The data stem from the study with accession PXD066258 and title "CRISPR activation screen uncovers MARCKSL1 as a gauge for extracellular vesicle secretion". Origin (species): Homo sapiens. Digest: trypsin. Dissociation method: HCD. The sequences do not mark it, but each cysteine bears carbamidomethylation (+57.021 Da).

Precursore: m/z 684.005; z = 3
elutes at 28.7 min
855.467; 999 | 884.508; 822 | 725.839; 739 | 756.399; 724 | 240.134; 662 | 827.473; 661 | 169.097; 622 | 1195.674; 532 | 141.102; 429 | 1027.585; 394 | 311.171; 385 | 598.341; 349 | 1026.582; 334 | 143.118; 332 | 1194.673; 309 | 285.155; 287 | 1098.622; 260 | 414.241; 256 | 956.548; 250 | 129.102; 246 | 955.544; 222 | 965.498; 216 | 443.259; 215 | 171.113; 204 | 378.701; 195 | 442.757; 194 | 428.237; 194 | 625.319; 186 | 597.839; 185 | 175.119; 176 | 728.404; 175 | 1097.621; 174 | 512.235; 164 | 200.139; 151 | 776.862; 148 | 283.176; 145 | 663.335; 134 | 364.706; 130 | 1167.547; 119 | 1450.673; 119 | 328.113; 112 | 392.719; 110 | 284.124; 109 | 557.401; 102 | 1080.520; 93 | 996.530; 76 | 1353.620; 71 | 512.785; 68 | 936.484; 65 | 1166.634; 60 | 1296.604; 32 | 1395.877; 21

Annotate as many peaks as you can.
y1 175.119
y8 965.498
y9 1080.520
y10 1167.547
y11 1296.604
y12 1353.620
y13 1450.673
y13 2+ 725.839
b2 171.113
b3 285.155
y3-NH3 2+ 200.139
a2 143.118

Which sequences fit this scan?
GLNLTTPGESDGFCANKLR
Match probability: 99%

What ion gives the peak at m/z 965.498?
The signal at m/z 965.498 is annotated y8: the last 8 residues (GFCANKLR), charge 1+.

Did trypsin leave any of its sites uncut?
1 skipped, after K17.

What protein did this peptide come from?
Coronin-7 (CORO7, P57737), residues 492 to 510.

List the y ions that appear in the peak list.
y1, y8, y9, y10, y11, y12 and y13.